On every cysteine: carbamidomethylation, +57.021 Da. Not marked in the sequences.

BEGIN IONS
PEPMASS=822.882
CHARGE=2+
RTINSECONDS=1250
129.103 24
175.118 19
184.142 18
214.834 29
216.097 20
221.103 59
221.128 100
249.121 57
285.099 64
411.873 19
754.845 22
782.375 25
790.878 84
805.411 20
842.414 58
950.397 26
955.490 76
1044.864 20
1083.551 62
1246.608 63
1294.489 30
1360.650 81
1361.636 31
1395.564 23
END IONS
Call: M[+15.9949]HNYQLSESNHLR (prob. 0.99)
Modified residues: oxidation on M1 | Calculated monoisotopic mass: 1643.7474 Da | Intensity explained: 55% | Bonds covered: 6 of 12 | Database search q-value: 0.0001 | Precursor neutral mass: 1643.749 Da | Order not shown by the fragments: M1-H2, S7-L12
Identified fragments: 175.118 y1+; 221.103 b2-CH4SO+; 285.099 b2+; 790.878 precursor-CH4SO++; 842.414 y7+; 955.490 y8+; 1083.551 y9+; 1246.608 y10+; 1360.650 y11+

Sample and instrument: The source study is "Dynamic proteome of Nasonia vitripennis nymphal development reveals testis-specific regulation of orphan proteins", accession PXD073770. Sample organism: Nasonia vitripennis. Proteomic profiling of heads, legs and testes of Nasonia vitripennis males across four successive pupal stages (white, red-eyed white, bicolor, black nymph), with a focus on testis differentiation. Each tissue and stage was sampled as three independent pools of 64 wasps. The protease here was trypsin. Instrument of acquisition: Q Exactive HF.